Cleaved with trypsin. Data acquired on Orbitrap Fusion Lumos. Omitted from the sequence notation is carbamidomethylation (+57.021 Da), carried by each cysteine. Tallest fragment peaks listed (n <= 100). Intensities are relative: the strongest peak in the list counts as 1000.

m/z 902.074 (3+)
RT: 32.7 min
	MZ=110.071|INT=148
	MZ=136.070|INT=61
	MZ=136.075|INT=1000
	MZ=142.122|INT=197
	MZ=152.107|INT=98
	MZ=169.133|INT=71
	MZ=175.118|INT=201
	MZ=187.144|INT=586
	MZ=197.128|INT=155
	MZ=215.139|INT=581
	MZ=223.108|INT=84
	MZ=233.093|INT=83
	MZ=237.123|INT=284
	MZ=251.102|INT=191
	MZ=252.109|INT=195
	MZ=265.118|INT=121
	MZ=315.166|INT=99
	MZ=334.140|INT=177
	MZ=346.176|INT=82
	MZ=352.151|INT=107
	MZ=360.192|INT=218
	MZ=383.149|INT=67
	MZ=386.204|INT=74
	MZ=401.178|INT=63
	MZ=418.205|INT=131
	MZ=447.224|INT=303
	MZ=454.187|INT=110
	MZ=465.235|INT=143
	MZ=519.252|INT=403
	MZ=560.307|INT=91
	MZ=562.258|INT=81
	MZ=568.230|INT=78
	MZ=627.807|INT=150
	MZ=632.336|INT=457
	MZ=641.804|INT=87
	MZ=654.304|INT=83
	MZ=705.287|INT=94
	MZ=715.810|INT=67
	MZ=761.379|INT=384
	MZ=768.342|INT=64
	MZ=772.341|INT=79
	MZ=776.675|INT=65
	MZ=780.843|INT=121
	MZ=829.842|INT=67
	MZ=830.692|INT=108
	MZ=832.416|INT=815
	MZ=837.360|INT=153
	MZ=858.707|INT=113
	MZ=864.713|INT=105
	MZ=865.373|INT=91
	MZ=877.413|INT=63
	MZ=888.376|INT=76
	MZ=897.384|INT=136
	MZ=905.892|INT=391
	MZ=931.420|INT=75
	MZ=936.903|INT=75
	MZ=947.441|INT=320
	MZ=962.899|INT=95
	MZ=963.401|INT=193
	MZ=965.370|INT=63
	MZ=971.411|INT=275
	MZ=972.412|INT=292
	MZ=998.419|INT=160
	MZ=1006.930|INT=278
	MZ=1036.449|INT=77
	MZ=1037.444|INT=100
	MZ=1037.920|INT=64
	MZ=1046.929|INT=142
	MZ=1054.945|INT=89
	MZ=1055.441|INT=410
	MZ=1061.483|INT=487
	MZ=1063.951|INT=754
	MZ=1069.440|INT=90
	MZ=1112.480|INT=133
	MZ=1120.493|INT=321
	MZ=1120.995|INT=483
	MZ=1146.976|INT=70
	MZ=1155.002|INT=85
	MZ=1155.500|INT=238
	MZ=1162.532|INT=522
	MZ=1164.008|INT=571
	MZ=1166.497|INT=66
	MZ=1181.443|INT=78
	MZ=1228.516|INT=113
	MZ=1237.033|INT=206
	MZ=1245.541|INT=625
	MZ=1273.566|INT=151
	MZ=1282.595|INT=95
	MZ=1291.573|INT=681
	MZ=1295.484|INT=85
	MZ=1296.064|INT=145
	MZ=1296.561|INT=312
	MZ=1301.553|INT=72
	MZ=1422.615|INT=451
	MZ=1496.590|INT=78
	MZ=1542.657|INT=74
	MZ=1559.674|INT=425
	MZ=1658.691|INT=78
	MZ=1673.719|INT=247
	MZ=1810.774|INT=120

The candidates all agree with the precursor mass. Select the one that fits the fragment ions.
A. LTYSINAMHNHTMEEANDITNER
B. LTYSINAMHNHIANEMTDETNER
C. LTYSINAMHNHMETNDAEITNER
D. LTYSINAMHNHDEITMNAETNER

Option C, LTYSINAMHNHMETNDAEITNER. b and y ion matches: 22 for A, 20 for B, 29 for C and 21 for D.

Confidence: 99%
Peak identities: [(136.075, "immonium Y"), (832.416, "y7"), (1063.951, "y18++"), (1291.573, "y11"), (1245.541, "y21++"), (187.144, "a2"), (215.139, "b2"), (1164.008, "y20++"), (1162.532, "y10"), (1061.483, "y9"), (1120.995, "y19++ 13C"), (632.336, "y5"), (1422.615, "y12"), (1559.674, "y13"), (1055.441, "y18-NH3++"), (519.252, "y4"), (905.892, "y15++"), (761.379, "y6"), (1120.493, "y19++"), (947.441, "y8"), (1296.561, "y22++ 13C"), (447.224, "b4-H2O"), (972.412, "b17++"), (237.123, "TY-CO internal"), (1006.930, "y17++"), (971.411, "y16++"), (1673.719, "y14"), (1155.500, "y20-NH3++"), (360.192, "b3-H2O"), (1237.033, "y21-NH3++"), (175.118, "y1"), (252.109, "HN internal"), (963.401, "y16-NH3++ 13C"), (251.102, "YS internal"), (334.140, "TYS-H2O internal"), (998.419, "y17-NH3++"), (197.128, "b2-H2O"), (837.360, "y14++"), (1273.566, "y11-H2O"), (110.071, "immonium H"), (1296.064, "y22++"), (465.235, "b4"), (897.384, "y15-NH3++"), (418.205, "y3"), (265.118, "TY internal"), (1810.774, "y15"), (454.187, "NAMH internal"), (830.692, "y21+++"), (352.151, "TYS internal"), (315.166, "SIN internal"), (1282.595, "b11"), (962.899, "y16-NH3++"), (560.307, "b5-H2O"), (1054.945, "y18-H2O++"), (641.804, "b11++"), (1155.002, "y20-H2O++"), (223.108, "YS-CO internal"), (233.093, "YS-H2O internal"), (936.903, "b16++"), (386.204, "SINA internal"), (383.149, "MHN internal"), (401.178, "y3-NH3"), (877.413, "b8-NH3")]